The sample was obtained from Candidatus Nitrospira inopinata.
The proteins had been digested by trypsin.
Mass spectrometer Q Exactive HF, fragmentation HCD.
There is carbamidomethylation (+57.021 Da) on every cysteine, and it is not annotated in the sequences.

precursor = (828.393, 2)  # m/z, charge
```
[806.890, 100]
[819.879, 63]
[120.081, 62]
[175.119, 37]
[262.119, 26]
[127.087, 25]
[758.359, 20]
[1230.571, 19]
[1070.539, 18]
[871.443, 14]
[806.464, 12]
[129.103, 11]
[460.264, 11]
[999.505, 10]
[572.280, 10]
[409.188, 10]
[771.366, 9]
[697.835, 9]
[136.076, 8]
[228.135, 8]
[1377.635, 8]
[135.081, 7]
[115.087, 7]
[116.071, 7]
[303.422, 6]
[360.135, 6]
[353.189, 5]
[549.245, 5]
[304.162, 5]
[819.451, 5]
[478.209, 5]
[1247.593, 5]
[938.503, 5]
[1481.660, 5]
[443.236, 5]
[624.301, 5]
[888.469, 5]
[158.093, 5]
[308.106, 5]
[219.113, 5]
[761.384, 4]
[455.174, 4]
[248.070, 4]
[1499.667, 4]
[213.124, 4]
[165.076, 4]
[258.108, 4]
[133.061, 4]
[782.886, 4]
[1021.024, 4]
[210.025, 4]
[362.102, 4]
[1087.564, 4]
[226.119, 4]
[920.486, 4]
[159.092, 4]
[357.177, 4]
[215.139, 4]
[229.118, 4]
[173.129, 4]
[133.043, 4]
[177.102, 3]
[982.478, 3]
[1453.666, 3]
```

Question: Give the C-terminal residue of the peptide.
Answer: The residue is arginine (R).

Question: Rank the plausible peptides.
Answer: [Carbamyl]-AFFCAQLWERER
ID confidence: high, 85%
Other contenders: n/a

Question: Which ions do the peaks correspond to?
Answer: imm. F at 120.08, imm. C(cam) at 133.04, y1-NH3 at 158.09, imm. W at 159.09, y1 at 175.12, b2 at 262.12, y2 at 304.16, int FC at 308.11, int CAQ at 360.14, b3 at 409.19, y3-NH3 at 443.24, int FFC at 455.17, y3 at 460.26, y4-NH3 at 572.28, y9^2 at 624.30, y10^2 at 697.84, y5-NH3 at 758.36, y11^2 at 771.37, parent-NH3^2 at 819.88, y6-NH3 at 871.44, y6 at 888.47, y7-NH3 at 999.51, y8-NH3 at 1070.54, y8 at 1087.56, y9-NH3 at 1230.57, y9 at 1247.59, y10-NH3 at 1377.64, a11 at 1453.67, b11 at 1481.66

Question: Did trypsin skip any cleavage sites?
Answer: 1; cleavage was missed after R10.

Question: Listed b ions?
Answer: b2, b3 and b11.